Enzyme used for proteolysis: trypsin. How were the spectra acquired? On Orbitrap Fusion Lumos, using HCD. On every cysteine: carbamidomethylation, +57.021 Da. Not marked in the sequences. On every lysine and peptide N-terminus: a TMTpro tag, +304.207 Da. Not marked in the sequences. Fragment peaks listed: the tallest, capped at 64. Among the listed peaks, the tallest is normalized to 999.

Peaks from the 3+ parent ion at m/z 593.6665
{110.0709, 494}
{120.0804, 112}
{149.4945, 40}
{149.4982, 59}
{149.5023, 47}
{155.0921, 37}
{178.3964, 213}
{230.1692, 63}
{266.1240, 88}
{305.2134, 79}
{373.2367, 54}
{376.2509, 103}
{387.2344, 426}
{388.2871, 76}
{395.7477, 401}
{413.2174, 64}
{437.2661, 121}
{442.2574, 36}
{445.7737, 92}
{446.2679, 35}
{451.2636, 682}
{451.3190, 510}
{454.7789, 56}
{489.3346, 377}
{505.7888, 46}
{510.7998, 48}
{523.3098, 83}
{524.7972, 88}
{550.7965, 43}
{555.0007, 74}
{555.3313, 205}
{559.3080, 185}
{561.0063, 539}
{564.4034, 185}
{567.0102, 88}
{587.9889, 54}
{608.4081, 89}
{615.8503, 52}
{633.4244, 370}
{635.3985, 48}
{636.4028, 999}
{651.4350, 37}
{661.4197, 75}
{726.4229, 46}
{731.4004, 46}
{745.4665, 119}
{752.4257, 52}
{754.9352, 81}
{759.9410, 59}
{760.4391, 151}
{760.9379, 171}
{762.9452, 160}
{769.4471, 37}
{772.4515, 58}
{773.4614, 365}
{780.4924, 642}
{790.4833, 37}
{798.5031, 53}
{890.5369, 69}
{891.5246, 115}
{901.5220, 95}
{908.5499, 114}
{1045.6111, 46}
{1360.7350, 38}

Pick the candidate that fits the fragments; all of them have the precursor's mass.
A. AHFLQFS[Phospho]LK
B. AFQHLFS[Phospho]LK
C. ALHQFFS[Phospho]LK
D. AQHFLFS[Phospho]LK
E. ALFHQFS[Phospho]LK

(E)
b and y ions matched to peaks: 9 for A, 8 for B, 8 for C, 7 for D and 11 for E.

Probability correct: 0.99
Labelled peaks: [(110.0709, "H immonium"), (120.0804, "F immonium"), (266.1240, "internal-HQ"), (305.2134, "cleaved tag"), (376.2509, "b1"), (387.2344, "b4(2+)"), (442.2574, "b5-18(2+)"), (451.2636, "b5(2+)"), (451.3190, "y1"), (454.7789, "y5-98(2+)"), (489.3346, "b2"), (523.3098, "y6-98(2+)"), (524.7972, "b6(2+)"), (559.3080, "b7-98(2+)"), (561.0063, "p-98(3+)"), (564.4034, "y2"), (587.9889, "p-17(3+)"), (608.4081, "a3"), (615.8503, "b8-98(2+)"), (633.4244, "y3-98"), (636.4028, "b3"), (731.4004, "y3"), (745.4665, "a4"), (773.4614, "b4"), (780.4924, "y4-98"), (901.5220, "b5"), (908.5499, "y5-98"), (1045.6111, "y6-98")]